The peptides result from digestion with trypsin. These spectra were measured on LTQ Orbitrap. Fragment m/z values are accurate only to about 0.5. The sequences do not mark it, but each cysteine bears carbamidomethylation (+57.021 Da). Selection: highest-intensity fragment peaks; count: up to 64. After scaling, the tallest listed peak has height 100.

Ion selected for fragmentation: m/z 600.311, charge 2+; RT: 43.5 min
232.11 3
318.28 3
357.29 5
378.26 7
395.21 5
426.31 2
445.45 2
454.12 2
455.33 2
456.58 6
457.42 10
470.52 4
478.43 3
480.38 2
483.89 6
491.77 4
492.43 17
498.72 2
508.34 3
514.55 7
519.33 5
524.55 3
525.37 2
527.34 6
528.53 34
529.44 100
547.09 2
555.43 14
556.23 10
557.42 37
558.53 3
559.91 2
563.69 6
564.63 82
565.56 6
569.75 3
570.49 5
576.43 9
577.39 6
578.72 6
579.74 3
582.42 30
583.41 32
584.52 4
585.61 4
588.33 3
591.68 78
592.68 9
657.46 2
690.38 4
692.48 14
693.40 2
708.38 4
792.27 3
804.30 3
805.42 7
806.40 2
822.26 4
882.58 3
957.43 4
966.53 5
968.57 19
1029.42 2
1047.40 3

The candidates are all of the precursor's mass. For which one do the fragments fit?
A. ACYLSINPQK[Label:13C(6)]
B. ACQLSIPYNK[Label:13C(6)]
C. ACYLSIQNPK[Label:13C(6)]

Best fit: A

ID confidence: 99%
Ion assignments:
232.11  b2
378.26  y3
395.21  b3
480.38  a4
492.43  y4
508.34  b4
564.63  y9 2+
588.33  y5-NH3
591.68  precursor-H2O 2+
690.38  b6-H2O
692.48  y6
693.40  y6 iso1
708.38  b6
804.30  b7-H2O
822.26  b7
968.57  y8
1029.42  b9-H2O
1047.40  b9